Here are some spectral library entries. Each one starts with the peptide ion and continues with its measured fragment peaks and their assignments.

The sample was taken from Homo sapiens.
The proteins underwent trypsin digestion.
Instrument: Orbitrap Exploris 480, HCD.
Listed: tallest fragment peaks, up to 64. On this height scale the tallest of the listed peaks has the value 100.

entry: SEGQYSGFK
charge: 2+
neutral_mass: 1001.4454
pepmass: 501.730
227.30 (Intensität 100)
786.38 (Intensität 64) = y7
189.09 (Intensität 56) = a2
217.08 (Intensität 34) = b2
601.30 (Intensität 19) = y5
147.11 (Intensität 18) = y1
129.10 (Intensität 16) = y1-H2O
470.26 (Intensität 13)
272.17 (Intensität 13)
438.24 (Intensität 12) = y4
136.08 (Intensität 12) = immonium Y
120.08 (Intensität 12) = immonium F
351.20 (Intensität 11) = y3
171.08 (Intensität 10)
244.17 (Intensität 10)
130.09 (Intensität 10) = y1-NH3
743.38 (Intensität 9)
175.12 (Intensität 8)
200.16 (Intensität 8)
154.05 (Intensität 8)
233.13 (Intensität 7)
126.05 (Intensität 7)
817.40 (Intensität 7)
159.08 (Intensität 7)
586.34 (Intensität 6)
600.31 (Intensität 6)
730.36 (Intensität 6)
437.25 (Intensität 6)
383.21 (Intensität 5)
598.65 (Intensität 5)
642.34 (Intensität 5)
291.13 (Intensität 5)
856.47 (Intensität 4)
169.13 (Intensität 4)
297.12 (Intensität 4)
354.97 (Intensität 4)
438.56 (Intensität 4)
255.15 (Intensität 4)
157.13 (Intensität 4)
495.23 (Intensität 4)
986.72 (Intensität 4)
169.06 (Intensität 4)
729.35 (Intensität 4) = y6
173.79 (Intensität 4)
204.13 (Intensität 4)
301.16 (Intensität 4)
192.07 (Intensität 4)
306.46 (Intensität 4)
632.78 (Intensität 4)
714.40 (Intensität 4)
763.89 (Intensität 4)
274.10 (Intensität 4) = b3
233.12 (Intensität 4)
832.14 (Intensität 4)
1131.62 (Intensität 4)
705.70 (Intensität 4)
251.55 (Intensität 4)
321.85 (Intensität 4)
337.00 (Intensität 4)
594.16 (Intensität 4)
348.36 (Intensität 4)
124.01 (Intensität 3)
712.33 (Intensität 3) = y6-NH3
247.11 (Intensität 3)
//
ID confidence: 99%